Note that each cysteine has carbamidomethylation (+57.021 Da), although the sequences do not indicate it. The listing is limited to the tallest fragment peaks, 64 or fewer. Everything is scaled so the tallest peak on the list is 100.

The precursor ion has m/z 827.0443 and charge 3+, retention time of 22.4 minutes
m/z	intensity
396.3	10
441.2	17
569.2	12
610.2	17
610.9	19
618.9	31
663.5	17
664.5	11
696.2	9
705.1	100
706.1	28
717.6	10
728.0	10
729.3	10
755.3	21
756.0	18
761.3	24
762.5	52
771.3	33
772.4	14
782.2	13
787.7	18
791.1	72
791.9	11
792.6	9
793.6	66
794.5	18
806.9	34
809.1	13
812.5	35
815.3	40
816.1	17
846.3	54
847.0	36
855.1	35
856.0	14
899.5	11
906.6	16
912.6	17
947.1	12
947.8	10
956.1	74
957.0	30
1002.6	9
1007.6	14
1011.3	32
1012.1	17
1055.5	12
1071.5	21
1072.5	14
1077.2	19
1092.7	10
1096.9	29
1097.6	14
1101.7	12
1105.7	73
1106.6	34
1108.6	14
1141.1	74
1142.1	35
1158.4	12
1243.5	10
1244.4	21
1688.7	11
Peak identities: 705.1 = y13^2; 1141.1 = y22^2; 956.1 = y18^2 or b10; 1105.7 = y21^2; 791.1 = y15^2 or y7; 793.6 = y23^3; 762.5 = y14^2; 855.1 = y16^2; 771.3 = b8; 618.9 = y11^2; 761.3 = y22^3; 1077.2 = y20^2; 663.5 = y6; 441.2 = b5; 912.6 = y17^2; 906.6 = y8; 772.4 = b8 M+1; 1007.6 = y9; 1108.6 = y10; 569.2 = b6; 1688.7 = b17; 396.3 = y7^2; 1243.5 = b13
First choice: TPAGNQSDQGN(deam)GDQTTDKSNTTIK
Match probability: 0.85
Not ruled out: TPAGNQSDQ(deam)GNGDQTTDKSNTTIK (0.05)
Formula: C97H159N31O45; Calculated mass: 2478.1106 Da; Precursor mass error: +0.2 ppm

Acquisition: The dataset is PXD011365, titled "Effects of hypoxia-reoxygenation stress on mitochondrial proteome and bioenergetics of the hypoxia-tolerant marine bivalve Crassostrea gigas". Species sampled: Magallana gigas. Conditions of this sample: material: gill mitochondria; extract: phosphoprotein-enriched mitochondrial proteins. Protein digestion was performed with trypsin. These are CID spectra. Fragment masses are of low resolution, good to about 0.5 m/z.